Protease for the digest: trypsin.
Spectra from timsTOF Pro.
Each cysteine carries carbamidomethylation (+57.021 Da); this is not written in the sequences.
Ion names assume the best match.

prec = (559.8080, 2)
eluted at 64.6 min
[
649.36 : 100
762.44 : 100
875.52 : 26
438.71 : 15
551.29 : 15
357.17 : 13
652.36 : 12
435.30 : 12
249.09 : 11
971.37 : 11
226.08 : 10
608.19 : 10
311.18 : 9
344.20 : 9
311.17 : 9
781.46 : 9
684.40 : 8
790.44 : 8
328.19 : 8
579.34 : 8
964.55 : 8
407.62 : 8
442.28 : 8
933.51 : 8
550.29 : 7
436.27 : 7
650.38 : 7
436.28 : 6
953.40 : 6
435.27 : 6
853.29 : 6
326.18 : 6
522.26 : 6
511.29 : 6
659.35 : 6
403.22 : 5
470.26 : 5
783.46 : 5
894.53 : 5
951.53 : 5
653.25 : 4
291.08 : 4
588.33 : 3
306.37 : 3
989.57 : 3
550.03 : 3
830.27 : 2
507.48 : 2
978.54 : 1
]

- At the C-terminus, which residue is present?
  R, that is, arginine.

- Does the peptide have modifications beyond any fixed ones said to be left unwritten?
  No, none to report.

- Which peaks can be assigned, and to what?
  b2-H2O = 226.08; b3 = 357.17; y3 = 435.27; b4 = 470.26; y4 = 550.29; p-NH3++ = 551.29; y5 = 649.36; y6 = 762.44; y7 = 875.52; y8 = 989.57

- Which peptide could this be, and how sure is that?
  ENIIVDIFR (prob. 0.99)

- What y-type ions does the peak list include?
  y3, y4, y5, y6, y7 and y8.

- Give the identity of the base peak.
  Ion y5 is the peak at m/z 649.36: the last 5 residues (VDIFR), charge 1+.

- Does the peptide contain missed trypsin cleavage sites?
  Missed sites: 0.

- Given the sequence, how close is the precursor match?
  Against the calculated m/z of 559.8139, the error is -10.5 ppm.